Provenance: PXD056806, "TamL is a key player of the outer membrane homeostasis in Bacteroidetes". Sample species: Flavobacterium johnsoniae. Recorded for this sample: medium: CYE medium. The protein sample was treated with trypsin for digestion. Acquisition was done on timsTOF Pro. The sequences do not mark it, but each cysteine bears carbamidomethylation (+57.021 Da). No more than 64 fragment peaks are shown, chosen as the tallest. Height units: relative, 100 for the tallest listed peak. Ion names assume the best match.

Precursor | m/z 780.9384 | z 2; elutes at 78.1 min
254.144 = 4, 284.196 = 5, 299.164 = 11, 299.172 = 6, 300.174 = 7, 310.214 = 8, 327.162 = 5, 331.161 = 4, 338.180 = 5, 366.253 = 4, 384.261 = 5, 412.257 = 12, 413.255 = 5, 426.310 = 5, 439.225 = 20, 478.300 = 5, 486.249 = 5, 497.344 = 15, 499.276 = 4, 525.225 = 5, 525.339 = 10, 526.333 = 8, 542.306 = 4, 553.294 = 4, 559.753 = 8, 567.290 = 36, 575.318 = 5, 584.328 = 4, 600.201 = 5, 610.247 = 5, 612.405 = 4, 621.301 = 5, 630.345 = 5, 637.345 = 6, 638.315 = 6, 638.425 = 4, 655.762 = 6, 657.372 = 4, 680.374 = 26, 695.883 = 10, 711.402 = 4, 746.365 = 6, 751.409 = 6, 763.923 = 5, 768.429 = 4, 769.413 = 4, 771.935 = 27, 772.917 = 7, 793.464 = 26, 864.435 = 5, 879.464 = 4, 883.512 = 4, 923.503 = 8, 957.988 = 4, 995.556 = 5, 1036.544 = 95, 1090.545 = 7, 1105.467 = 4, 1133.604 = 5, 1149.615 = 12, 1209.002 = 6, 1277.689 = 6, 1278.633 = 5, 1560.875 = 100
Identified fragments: y2 (338.180); y3 (439.225); y4 (567.290); y5 (680.374); y6 (793.464); y8 (1036.544); y9 (1149.615); y9 2+ (575.318); y11 (1277.689); y12 2+ (695.883); b3 (284.196); b5 (412.257); b6 (525.339); b8 (768.429); y11-H2O 2+ (630.345); b8-NH3 (751.409); a5 (384.261); a6 (497.344); parent-H2O 2+ (771.935); parent (1560.875); AIN internal (299.172)
Likeliest peptide: IGLGAINEIIQTYR (confidence 99%)
Modified residues: none
Elemental formula: C70H117N19O21
Precursor mass error: -3.1 ppm
Intensity explained: 65%
Bonds covered: 9 of 13
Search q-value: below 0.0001
Protein match: CBS domain-containing protein (SAMN05444388_101218, A0A1M5G1V7)
Position in protein: 174-187
Species: Flavobacterium johnsoniae
Precursor neutral mass: 1559.862 Da
Stretches of unproven order: I1-G2, G4-A5, N7-E8, Y13-R14